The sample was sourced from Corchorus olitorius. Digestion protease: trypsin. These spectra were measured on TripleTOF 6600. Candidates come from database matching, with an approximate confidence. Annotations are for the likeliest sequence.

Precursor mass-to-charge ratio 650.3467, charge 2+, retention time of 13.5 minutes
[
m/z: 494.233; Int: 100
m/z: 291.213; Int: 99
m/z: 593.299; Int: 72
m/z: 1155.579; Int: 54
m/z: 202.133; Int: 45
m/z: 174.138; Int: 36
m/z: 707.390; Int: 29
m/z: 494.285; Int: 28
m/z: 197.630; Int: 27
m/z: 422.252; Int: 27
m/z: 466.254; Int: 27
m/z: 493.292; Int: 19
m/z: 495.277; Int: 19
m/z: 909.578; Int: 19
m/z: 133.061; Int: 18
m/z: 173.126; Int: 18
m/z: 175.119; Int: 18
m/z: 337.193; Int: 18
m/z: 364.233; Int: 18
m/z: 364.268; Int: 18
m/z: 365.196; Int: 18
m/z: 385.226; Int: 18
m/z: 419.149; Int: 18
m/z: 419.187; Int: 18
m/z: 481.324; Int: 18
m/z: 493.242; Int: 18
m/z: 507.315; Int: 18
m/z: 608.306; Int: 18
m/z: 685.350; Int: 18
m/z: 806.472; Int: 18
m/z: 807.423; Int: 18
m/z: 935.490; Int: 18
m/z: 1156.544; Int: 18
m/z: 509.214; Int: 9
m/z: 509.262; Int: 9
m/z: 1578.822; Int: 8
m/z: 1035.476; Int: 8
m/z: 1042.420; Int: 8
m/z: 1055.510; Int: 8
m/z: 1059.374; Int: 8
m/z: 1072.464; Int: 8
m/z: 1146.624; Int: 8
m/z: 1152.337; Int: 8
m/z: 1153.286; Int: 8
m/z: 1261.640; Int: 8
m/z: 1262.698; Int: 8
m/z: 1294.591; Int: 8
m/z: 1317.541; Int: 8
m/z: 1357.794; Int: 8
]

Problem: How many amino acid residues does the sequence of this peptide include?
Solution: The peptide is 9 residues long.

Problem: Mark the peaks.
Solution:
y1 +K[iTRAQ4plex]: 291.213
y2 +M: 422.252
y3 +A: 493.292
y4 +D: 608.306
y5 +V: 707.390
y6 +V: 806.472
y7 +E: 935.490
b1 +[iTRAQ4plex]-G: 202.133
b2 +Y: 365.196
b3 +E: 494.233
b4 +V: 593.299
b6 +VD: 807.423
a1: 174.138
a2: 337.193
a3: 466.254

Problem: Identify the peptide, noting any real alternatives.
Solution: [iTRAQ4plex]-GYEVVDAMK[iTRAQ4plex]
ID confidence: 99%
Runners-up: none in contention

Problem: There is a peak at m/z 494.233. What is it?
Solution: The peak at m/z 494.233 is assigned to b3, which represents the first 3 residues (GYE), charge 1+.

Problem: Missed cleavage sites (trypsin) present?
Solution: It has none.